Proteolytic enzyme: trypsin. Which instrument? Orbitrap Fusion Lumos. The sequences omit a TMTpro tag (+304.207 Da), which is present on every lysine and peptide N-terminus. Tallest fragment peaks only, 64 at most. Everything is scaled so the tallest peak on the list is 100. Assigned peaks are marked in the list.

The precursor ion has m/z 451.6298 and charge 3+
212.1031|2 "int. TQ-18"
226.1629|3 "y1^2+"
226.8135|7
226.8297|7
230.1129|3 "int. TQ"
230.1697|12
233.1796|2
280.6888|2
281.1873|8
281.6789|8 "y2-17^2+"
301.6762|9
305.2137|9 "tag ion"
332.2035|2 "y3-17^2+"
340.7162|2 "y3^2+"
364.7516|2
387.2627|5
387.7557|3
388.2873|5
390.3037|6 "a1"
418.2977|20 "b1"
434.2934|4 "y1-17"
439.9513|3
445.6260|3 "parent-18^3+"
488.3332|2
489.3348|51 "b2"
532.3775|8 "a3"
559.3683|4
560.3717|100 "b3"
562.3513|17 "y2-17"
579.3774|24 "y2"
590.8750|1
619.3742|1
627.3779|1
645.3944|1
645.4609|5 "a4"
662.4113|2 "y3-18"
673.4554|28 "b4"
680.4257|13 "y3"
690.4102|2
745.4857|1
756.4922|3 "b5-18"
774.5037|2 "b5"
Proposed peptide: LAALTQK, 99%
Molecular formula: C49[13C]14H111N11[15N]4O16
Share of listed intensity explained: 80%
Backbone bonds with an ion: 6 of 6
Stretches of unproven order: none